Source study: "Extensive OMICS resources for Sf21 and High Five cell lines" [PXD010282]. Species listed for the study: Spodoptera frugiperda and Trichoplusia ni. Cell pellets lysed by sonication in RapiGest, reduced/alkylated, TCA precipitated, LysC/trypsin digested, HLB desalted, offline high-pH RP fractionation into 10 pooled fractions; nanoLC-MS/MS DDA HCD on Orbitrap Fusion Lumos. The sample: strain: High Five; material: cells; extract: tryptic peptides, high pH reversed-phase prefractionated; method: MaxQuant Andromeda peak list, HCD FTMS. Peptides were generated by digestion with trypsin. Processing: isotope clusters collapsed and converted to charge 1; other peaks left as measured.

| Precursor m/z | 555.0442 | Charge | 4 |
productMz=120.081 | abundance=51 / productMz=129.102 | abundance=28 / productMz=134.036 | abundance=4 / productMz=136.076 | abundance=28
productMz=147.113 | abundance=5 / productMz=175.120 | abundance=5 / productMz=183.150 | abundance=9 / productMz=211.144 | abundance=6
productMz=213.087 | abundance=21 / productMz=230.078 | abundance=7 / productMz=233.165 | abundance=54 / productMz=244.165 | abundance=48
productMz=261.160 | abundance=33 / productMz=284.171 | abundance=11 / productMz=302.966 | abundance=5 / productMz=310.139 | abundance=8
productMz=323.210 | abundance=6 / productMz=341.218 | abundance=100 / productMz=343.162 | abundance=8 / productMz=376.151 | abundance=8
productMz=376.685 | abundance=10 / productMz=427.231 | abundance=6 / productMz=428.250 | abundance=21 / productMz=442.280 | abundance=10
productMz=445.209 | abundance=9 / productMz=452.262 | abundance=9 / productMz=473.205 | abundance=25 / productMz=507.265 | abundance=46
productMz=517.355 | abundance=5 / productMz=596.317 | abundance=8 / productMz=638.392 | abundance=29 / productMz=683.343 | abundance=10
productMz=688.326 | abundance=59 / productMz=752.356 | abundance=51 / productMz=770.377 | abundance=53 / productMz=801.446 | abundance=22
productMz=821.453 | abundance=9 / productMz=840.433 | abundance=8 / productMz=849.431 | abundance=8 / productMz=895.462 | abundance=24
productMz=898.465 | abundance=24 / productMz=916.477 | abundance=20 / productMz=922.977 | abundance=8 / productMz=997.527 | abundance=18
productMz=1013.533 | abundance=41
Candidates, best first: {"IFLFDGATSELKGEIGSPAHK": "strong, 90%"}
Formula: C101H157N25O31; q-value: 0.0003; Precursor neutral mass: 2216.148 Da; Residues the ladder does not order: I1-F2, L3-K12, G13-I15, G16-S17, P18-A19
Interpreted peaks:
productMz=120.081 | abundance=51 | ion=imm. F / productMz=129.102 | abundance=28 | ion=y1-18 / productMz=134.036 | abundance=4 | ion=? / productMz=136.076 | abundance=28 | ion=?
productMz=147.113 | abundance=5 | ion=y1 / productMz=175.120 | abundance=5 | ion=? / productMz=183.150 | abundance=9 | ion=? / productMz=211.144 | abundance=6 | ion=?
productMz=213.087 | abundance=21 | ion=? / productMz=230.078 | abundance=7 | ion=? / productMz=233.165 | abundance=54 | ion=a2 / productMz=244.165 | abundance=48 | ion=?
productMz=261.160 | abundance=33 | ion=b2 / productMz=284.171 | abundance=11 | ion=y2 / productMz=302.966 | abundance=5 | ion=? / productMz=310.139 | abundance=8 | ion=?
productMz=323.210 | abundance=6 | ion=? / productMz=341.218 | abundance=100 | ion=? / productMz=343.162 | abundance=8 | ion=? / productMz=376.151 | abundance=8 | ion=?
productMz=376.685 | abundance=10 | ion=? / productMz=427.231 | abundance=6 | ion=? / productMz=428.250 | abundance=21 | ion=internal-ELKG / productMz=442.280 | abundance=10 | ion=?
productMz=445.209 | abundance=9 | ion=? / productMz=452.262 | abundance=9 | ion=y4 / productMz=473.205 | abundance=25 | ion=? / productMz=507.265 | abundance=46 | ion=?
productMz=517.355 | abundance=5 | ion=? / productMz=596.317 | abundance=8 | ion=y6 / productMz=638.392 | abundance=29 | ion=? / productMz=683.343 | abundance=10 | ion=?
productMz=688.326 | abundance=59 | ion=? / productMz=752.356 | abundance=51 | ion=? / productMz=770.377 | abundance=53 | ion=? / productMz=801.446 | abundance=22 | ion=?
productMz=821.453 | abundance=9 | ion=? / productMz=840.433 | abundance=8 | ion=? / productMz=849.431 | abundance=8 | ion=? / productMz=895.462 | abundance=24 | ion=y9
productMz=898.465 | abundance=24 | ion=? / productMz=916.477 | abundance=20 | ion=? / productMz=922.977 | abundance=8 | ion=b18-18^2 / productMz=997.527 | abundance=18 | ion=?
productMz=1013.533 | abundance=41 | ion=?